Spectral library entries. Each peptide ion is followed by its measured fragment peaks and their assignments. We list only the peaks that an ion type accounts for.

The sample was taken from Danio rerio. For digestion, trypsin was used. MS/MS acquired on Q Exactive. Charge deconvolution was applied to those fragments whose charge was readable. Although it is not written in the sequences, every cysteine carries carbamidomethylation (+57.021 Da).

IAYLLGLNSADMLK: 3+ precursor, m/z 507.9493
136.0756 | 999 Y immonium
348.1922 | 776 b3
778.3748 | 699 y7
664.3325 | 609 y6
506.2631 | 542 y4
157.1335 | 453 a2
577.3008 | 451 y5
249.1599 | 433 int YL-28
147.1129 | 410 y1
185.1284 | 410 b2
235.1074 | 359 int AY
143.1179 | 337 int LG-28
761.3474 | 319 y7-17
277.1542 | 314 int YL
260.1969 | 312 y2
391.2376 | 285 y3
461.2762 | 268 b4
948.4788 | 265 y9
129.1024 | 261 y1-18
274.1035 | 243 int SAD
130.0860 | 215 y1-17
631.3811 | 211 b6
603.3843 | 184 a6
931.4537 | 172 y9-17
171.1126 | 159 int LG
207.1125 | 152 int AY-28
104.0531 | 141 M immonium
284.1968 | 135 int LLG
433.2814 | 121 a4
388.1464 | 114 int NSAD
Match confidence: very high, 99%

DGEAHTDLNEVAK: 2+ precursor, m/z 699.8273
1398.6456 | 999 prec
218.1499 | 314 y2
147.1128 | 303 y1
129.1023 | 286 y1-18
1026.5231 | 254 y9
889.4577 | 251 y8
110.0717 | 202 H immonium
130.0861 | 177 y1-17
1283.6208 | 168 y12
1097.5533 | 160 y10
102.0554 | 114 E immonium
788.4160 | 113 y7
510.1914 | 110 b5
1008.5086 | 107 y9-18
1083.4478 | 98 b10 M+1
200.1388 | 88 y2-18
302.0993 | 87 b3
953.3854 | 86 b9
1082.4403 | 81 b10
839.3466 | 72 b8
244.0929 | 67 int NE
173.0556 | 64 b2
611.2367 | 58 b6
209.1027 | 54 int AH
633.3076 | 51 y12-18(2+)
1181.4865 | 50 b11
726.2654 | 46 b7
673.3829 | 42 y6
201.1233 | 41 y2-17
Match confidence: very high, 99%

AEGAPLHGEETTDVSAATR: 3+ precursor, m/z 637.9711
173.0921 | 999 a2
505.2729 | 733 y5
1711.8210 | 606 y17
1583.7666 | 585 y15
201.0867 | 582 b2
258.1088 | 459 b3
102.0553 | 394 E immonium
110.0715 | 387 H immonium
1236.5560 | 379 y12
719.3596 | 317 y7
604.3437 | 305 y6
687.3237 | 246 y13(2+)
175.1194 | 231 y1
226.1185 | 145 int GAP
217.0818 | 143 int TD
101.0713 | 138 int GA-28
129.0656 | 120 int GA
Match confidence: very high, 99%

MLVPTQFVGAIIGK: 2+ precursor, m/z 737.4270
1130.6545 | 999 y11
245.1318 | 988 b2
217.1368 | 725 a2
120.0810 | 709 F immonium
129.1023 | 352 y1-18
147.1127 | 319 y1
101.0713 | 184 Q immonium
804.4946 | 172 y8
171.1129 | 169 int IG
204.1339 | 161 y2
558.3614 | 160 y6
130.0864 | 127 y1-17
317.2182 | 119 y3
327.1658 | 113 int PTQ
309.1551 | 109 int PTQ-18
1033.6047 | 98 y10
199.1073 | 95 int PT
573.3051 | 95 int PTQFV
Match confidence: very high, 99%

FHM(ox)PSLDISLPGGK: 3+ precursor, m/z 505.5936
358.2083 | 999 y4
120.0810 | 500 F immonium
558.3229 | 375 y6
432.1694 | 311 b3
129.1023 | 206 y1-18
598.2423 | 192 b5-18
285.1331 | 166 b2
201.1237 | 161 int SL
110.0716 | 133 H immonium
844.3618 | 126 b7
173.1279 | 121 int SL-28
147.1129 | 116 y1
261.1565 | 105 y3
204.1334 | 101 y2
786.4327 | 99 y8
368.1714 | 85 b3-64
471.2892 | 83 y5
130.0865 | 72 y1-17
229.1183 | 63 int LD
Match confidence: very high, 99%